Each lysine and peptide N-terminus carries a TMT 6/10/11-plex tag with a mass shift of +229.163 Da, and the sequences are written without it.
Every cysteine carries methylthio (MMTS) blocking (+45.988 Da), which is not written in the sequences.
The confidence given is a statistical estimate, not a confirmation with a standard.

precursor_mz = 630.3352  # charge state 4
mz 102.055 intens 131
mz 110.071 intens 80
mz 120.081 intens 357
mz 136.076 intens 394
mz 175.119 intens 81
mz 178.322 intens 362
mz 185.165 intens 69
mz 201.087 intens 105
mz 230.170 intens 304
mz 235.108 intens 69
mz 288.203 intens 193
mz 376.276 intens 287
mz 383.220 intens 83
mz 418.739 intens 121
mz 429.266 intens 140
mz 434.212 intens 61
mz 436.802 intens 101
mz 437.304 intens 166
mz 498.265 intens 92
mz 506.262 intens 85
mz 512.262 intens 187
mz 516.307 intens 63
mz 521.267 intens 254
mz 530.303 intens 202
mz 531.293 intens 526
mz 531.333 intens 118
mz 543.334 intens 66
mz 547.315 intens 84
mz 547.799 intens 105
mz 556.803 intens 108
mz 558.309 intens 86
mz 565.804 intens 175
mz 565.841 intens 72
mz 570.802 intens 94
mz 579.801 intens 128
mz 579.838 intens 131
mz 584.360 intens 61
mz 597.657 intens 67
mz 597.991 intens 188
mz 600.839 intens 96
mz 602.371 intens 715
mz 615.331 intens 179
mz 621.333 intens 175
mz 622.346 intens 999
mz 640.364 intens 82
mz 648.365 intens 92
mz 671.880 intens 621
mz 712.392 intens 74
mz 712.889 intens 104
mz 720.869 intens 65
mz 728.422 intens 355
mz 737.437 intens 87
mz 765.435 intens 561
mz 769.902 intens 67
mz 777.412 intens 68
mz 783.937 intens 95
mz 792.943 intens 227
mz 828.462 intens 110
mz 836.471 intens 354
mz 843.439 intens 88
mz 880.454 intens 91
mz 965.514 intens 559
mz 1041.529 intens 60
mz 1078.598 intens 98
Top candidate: TISAYAELVIS(+79.97)PSERTDK 98%
Modifications: phosphorylation on S11; Molecular formula: C102[13C]8H183N24[15N]2O38P; Intensity explained: 58%; Cleavages seen: 8 of 17; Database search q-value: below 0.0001; Protein match: Titin (Ttn, A2ASS6); Order not shown by the fragments: T1-S3, V9-S11, P12-D17
Fragment matches: 102.055 Imm-E; 136.076 Imm-Y; 201.087 internal AE; 230.170 intact tag; 235.108 internal AY; 376.276 y1; 531.293 y7++; 531.333 b3; 565.804 y8-H3PO4++; 584.360 b4-H2O; 602.371 b4; 622.346 y9-H3PO4++; 671.880 y10-H3PO4++; 720.869 y10++; 728.422 y11-H3PO4++; 737.437 a5; 765.435 b5; 777.412 y11++; 792.943 y12-H3PO4++; 828.462 y13-H3PO4++; 836.471 b6; 965.514 b7; 1078.598 b8

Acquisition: Taxon: Mus musculus. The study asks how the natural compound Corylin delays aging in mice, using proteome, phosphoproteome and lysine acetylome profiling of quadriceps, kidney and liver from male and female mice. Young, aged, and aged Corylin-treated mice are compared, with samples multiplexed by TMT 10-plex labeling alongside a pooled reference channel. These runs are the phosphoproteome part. Proteins were proteolysed with trypsin. Source instrument: Orbitrap Fusion Lumos.